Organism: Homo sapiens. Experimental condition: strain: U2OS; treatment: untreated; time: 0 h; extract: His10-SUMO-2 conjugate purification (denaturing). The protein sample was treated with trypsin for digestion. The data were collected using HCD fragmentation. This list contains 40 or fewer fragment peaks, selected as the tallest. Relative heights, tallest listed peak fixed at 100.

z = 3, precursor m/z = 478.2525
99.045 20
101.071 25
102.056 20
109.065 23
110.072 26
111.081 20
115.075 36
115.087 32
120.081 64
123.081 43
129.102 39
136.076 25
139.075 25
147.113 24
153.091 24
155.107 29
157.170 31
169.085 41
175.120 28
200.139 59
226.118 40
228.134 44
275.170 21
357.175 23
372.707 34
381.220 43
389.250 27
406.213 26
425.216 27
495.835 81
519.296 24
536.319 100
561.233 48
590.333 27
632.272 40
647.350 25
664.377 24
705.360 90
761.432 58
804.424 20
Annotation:
175.12 y1
389.25 y3
536.32 y4
664.38 y5
761.43 y6
381.22 y6²⁺
228.13 b2
357.18 b3
519.30 y4-NH3
647.35 y5-NH3
372.71 y6-NH3²⁺
200.14 a2
101.07 imm. Q
102.06 imm. E
120.08 imm. F
Best match: NLESIDPQFTIR
How sure: secure, 99%
PTMs: none
Chemical formula: C63H101N17O21
Calculated monoisotopic mass: 1431.7358 Da
Observed mass: 1431.736 Da
Likely also present: M[Oxidation]AVQDAVDALMQK (3+), giving y1 147.11, y2 275.17, y3 406.21, b5 561.23, y5 590.33, b6 632.27, y6 705.36, y7 804.42